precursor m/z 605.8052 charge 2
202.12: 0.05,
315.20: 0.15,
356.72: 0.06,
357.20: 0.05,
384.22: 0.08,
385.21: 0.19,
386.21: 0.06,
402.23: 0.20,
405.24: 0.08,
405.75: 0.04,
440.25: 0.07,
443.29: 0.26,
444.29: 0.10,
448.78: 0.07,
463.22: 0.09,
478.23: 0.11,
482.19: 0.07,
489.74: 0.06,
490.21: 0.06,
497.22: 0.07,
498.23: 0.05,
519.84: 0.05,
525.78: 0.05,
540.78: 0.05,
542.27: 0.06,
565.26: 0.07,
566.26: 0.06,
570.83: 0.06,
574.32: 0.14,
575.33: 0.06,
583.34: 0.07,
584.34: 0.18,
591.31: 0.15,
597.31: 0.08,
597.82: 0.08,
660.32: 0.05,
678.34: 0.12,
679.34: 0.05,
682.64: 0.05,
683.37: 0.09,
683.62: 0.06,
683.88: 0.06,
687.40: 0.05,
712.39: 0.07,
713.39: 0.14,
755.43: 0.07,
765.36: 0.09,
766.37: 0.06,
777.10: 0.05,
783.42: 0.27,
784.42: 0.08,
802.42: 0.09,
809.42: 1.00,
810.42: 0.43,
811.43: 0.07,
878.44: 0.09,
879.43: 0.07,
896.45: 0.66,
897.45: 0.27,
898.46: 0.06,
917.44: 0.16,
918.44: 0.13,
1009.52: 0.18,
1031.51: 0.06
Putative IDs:
1. SNISPENHISL (prob. 0.99)
Molecular formula: C51H83N15O19
Matched intensity: 50%
Cleavages seen: 5 of 10
Protein match: Interferon-inducible double-stranded RNA-dependent protein kinase activator A (PRKRA, O75569)
Residues: 193-203
Organism: Homo sapiens
Measured neutral mass: 1209.596 Da
Stretches of unproven order: S1-N2, N7-L11
Annotated peaks:
202.12: b2
315.20: b3
356.72: y6²⁺
384.22: b4-H2O
385.21: b4-NH3
386.21: b4-NH3 M+1
402.23: b4
405.24: y7²⁺
448.78: y8²⁺
482.19: b5-NH3
565.26: y5-H2O
583.34: y5
712.39: y6
809.42: y7
810.42: y7 M+1
878.44: y8-H2O
896.45: y8
897.45: y8 M+1
1009.52: y9

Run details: The sample was prepared from Homo sapiens. The sample: material: neural retina; clinical group: healthy (no visual impairment). Enzyme: chymotrypsin. The instrument in this experiment was timsTOF Pro 2. Low-resolution MS/MS; allow 0.5 m/z on fragment masses.